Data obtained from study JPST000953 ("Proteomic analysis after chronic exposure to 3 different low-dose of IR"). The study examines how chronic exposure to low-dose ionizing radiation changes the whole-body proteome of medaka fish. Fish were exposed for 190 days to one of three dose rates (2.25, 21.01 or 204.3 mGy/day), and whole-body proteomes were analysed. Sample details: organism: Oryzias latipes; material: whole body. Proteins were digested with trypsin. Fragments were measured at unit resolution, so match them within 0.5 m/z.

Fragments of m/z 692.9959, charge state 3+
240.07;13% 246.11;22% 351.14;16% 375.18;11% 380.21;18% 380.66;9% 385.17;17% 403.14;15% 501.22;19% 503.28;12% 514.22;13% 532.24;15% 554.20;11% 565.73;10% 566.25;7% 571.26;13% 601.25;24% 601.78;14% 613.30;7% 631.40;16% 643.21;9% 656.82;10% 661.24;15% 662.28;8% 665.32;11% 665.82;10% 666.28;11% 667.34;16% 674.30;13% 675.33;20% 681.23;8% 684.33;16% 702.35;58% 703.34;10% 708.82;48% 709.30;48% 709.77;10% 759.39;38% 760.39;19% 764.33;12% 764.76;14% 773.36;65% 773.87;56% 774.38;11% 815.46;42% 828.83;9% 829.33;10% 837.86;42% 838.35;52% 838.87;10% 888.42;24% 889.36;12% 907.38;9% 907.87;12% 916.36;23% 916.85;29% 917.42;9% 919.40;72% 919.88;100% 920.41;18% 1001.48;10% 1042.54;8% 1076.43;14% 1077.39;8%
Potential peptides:
#1 (-17.03)-QKYEESQAELEGAQKEAR - very strong
Chemical formula: C87H137N25O34; Explained intensity: 56%; Cleavages seen: 14 of 17; Neutral mass: 2075.966 Da
Explained peaks:
240.07;13%[b2] 246.11;22%[y2] 351.14;16%[?] 375.18;11%[y3 or a3] 380.21;18%[y7(2+)] 380.66;9%[?] 385.17;17%[b3-H2O] 403.14;15%[b3] 501.22;19%[y9(2+)] 503.28;12%[y4] 514.22;13%[b4-H2O] 532.24;15%[b4] 554.20;11%[?] 565.73;10%[y10(2+)] 566.25;7%[?] 571.26;13%[?] 601.25;24%[y11(2+)] 601.78;14%[?] 613.30;7%[?] 631.40;16%[y5] 643.21;9%[b5-H2O] 656.82;10%[?] 661.24;15%[b5] 662.28;8%[b5 iso1] 665.32;11%[y12(2+)] 665.82;10%[?] 666.28;11%[?] 667.34;16%[?] 674.30;13%[?] 675.33;20%[?] 681.23;8%[?] 684.33;16%[y6-H2O] 702.35;58%[y6] 703.34;10%[y6 iso1] 708.82;48%[?] 709.30;48%[y13(2+)] 709.77;10%[?] 759.39;38%[y7] 760.39;19%[y7 iso1] 764.33;12%[?] 764.76;14%[?] 773.36;65%[y14(2+)] 773.87;56%[?] 774.38;11%[?] 815.46;42%[?] 828.83;9%[?] 829.33;10%[?] 837.86;42%[?] 838.35;52%[y15(2+)] 838.87;10%[?] 888.42;24%[y8] 889.36;12%[y8 iso1] 907.38;9%[?] 907.87;12%[?] 916.36;23%[?] 916.85;29%[b16(2+)] 917.42;9%[?] 919.40;72%[?] 919.88;100%[y16(2+)] 920.41;18%[?] 1001.48;10%[y9] 1042.54;8%[?] 1076.43;14%[b9] 1077.39;8%[b9 iso1]